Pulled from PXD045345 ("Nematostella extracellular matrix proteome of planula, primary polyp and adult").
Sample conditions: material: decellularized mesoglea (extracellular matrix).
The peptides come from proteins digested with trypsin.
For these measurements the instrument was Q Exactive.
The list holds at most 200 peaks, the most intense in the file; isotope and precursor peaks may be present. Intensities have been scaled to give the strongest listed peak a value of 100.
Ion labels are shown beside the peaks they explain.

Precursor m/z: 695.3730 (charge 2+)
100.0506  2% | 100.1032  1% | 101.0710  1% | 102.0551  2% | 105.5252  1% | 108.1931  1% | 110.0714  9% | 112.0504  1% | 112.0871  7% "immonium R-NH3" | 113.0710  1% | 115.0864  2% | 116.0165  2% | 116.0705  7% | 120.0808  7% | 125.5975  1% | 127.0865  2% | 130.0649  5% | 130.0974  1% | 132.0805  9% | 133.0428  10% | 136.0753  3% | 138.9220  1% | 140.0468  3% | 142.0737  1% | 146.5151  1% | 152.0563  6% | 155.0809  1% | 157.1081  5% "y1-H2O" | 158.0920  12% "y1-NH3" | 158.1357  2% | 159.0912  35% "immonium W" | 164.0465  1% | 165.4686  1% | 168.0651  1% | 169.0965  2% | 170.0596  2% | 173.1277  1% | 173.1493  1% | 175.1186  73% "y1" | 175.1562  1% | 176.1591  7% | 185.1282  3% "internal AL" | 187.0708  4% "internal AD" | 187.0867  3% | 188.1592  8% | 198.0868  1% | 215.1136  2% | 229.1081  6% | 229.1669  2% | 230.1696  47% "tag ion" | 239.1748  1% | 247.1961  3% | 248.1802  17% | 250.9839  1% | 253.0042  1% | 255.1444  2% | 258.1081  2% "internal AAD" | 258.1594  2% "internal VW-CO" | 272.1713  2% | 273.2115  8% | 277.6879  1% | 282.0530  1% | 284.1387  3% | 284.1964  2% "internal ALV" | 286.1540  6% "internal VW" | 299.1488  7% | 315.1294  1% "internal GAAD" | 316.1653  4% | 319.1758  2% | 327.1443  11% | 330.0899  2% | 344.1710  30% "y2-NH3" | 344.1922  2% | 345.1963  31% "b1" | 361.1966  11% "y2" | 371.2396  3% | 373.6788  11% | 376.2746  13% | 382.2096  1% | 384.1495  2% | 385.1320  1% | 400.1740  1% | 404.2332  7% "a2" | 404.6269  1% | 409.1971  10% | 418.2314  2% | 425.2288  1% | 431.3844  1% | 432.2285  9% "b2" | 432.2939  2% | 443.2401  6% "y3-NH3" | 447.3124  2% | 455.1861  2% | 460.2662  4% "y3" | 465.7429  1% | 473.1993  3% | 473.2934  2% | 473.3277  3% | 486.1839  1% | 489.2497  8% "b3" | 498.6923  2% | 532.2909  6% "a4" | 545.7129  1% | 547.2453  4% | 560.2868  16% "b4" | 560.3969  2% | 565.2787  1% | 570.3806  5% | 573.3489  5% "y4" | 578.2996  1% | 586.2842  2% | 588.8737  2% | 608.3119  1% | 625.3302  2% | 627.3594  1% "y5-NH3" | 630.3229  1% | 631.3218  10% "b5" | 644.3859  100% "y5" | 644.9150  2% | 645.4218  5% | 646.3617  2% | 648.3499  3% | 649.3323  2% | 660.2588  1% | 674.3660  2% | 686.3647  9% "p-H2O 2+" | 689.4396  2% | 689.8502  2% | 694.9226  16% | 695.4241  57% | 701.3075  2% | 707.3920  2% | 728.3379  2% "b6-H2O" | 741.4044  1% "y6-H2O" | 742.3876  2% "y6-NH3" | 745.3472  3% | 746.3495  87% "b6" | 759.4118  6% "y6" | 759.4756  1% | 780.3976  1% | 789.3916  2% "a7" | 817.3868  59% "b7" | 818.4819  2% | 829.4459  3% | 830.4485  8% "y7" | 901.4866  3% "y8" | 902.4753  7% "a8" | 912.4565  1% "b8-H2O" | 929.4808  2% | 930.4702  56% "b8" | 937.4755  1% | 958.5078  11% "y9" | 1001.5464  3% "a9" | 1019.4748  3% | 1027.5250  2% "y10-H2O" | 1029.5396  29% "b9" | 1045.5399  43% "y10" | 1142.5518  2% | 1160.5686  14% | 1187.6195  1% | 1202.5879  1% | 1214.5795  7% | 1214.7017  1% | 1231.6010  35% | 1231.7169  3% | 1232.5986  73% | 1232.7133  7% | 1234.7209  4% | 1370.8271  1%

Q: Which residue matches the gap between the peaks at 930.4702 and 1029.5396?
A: Observed difference: 99.0694. Matching residue: valine (V). Residue mass: 99.0684.

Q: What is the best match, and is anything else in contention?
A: [TMT6plex]-DSGAADALVWR [near certain]

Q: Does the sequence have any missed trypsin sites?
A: None present.